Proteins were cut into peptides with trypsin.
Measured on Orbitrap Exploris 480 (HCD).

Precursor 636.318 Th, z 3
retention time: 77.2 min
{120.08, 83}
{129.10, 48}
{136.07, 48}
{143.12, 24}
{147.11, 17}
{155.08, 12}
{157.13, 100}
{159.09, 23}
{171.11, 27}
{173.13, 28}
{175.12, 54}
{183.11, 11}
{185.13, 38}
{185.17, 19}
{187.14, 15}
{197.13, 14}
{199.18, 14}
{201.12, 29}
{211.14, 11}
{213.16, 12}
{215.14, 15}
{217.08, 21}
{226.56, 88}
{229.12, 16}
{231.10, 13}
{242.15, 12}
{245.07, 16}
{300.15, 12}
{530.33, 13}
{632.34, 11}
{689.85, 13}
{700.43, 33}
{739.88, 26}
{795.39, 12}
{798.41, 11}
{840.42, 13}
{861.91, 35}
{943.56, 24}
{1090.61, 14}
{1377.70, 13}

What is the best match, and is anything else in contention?
#1 ALDETDGDFDKAVELLR (0.99)

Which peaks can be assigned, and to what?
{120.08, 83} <imm(F)>
{129.10, 48} <n/a>
{136.07, 48} <n/a>
{143.12, 24} <int(AV-CO)>
{147.11, 17} <n/a>
{155.08, 12} <n/a>
{157.13, 100} <a2>
{159.09, 23} <n/a>
{171.11, 27} <int(AV)>
{173.13, 28} <n/a>
{175.12, 54} <y1>
{183.11, 11} <n/a>
{185.13, 38} <b2>
{185.17, 19} <n/a>
{187.14, 15} <n/a>
{197.13, 14} <n/a>
{199.18, 14} <n/a>
{201.12, 29} <int(LD-CO)>
{211.14, 11} <n/a>
{213.16, 12} <n/a>
{215.14, 15} <n/a>
{217.08, 21} <int(TD)>
{226.56, 88} <n/a>
{229.12, 16} <int(LD)>
{231.10, 13} <int(ET)>
{242.15, 12} <n/a>
{245.07, 16} <int(DE)>
{300.15, 12} <b3>
{530.33, 13} <y4>
{632.34, 11} <n/a>
{689.85, 13} <n/a>
{700.43, 33} <y6>
{739.88, 26} <y13(2+)>
{795.39, 12} <y14-H2O(2+)>
{798.41, 11} <n/a>
{840.42, 13} <n/a>
{861.91, 35} <y15(2+)>
{943.56, 24} <y8>
{1090.61, 14} <y9>
{1377.70, 13} <y12>

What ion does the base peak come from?
m/z 157.13, ion a2, the first 2 residues (AL), charge 1+, minus CO.